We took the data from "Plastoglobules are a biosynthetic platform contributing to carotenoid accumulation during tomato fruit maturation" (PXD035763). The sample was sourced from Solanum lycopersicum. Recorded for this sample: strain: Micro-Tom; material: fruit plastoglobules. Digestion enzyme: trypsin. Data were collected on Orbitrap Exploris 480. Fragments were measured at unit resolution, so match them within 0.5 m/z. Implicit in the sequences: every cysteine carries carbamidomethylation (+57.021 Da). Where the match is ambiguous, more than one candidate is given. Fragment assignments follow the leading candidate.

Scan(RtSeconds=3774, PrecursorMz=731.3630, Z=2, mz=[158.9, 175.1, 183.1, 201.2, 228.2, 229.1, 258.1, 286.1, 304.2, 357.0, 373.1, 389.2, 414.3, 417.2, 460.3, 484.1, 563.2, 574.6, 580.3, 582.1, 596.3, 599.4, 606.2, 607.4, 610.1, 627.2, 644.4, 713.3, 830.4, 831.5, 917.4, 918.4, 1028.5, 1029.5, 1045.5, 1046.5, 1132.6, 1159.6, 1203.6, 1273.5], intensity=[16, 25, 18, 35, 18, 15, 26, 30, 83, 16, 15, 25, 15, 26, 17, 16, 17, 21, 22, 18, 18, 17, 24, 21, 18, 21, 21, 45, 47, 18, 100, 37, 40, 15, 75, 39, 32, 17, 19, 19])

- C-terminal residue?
  That is arginine (R).

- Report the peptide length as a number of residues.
  It has 13 residues.

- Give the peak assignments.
  175.1,y1 +R
304.2,y2 +E
644.4,y5 +QVL
830.4,y7 +GE
917.4,y8 +S
1045.5,y9 +Q
580.3,y10^2 +I
1273.5,y11 +D
286.1,b3-18
389.2,a4
417.2,y3 or b4
1028.5,y9-17 or b10-17
831.5,y7 13C
918.4,y8 13C
1046.5,y9 13C

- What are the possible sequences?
  #1 TSDIQSGEQVLER [almost certain, 98%]